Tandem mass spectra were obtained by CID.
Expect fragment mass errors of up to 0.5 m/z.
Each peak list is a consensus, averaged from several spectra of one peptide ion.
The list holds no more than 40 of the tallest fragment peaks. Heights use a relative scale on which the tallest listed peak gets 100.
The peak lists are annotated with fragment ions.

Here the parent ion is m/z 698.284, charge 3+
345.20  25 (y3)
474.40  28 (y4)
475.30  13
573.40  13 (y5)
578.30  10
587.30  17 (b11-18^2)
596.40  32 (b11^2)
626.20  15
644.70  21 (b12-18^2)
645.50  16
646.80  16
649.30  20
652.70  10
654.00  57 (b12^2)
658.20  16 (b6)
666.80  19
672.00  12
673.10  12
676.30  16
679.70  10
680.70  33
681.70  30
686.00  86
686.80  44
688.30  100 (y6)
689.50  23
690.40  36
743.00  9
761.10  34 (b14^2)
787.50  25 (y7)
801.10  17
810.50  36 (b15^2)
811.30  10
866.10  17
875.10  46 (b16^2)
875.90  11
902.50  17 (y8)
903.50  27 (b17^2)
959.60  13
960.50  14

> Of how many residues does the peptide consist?
Length: 19 residues.

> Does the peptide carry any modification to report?
Yes, carbamidomethylation on C4.

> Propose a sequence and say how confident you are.
EHGC[+57.0215]SSSDDDTDVDVEGLR
Certainty: confident, 99%

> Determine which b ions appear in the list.
b6, b11, b12, b14, b15, b16 and b17.

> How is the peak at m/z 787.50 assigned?
m/z 787.50 is due to y7, that is, the last 7 residues (VDVEGLR), charge 1+.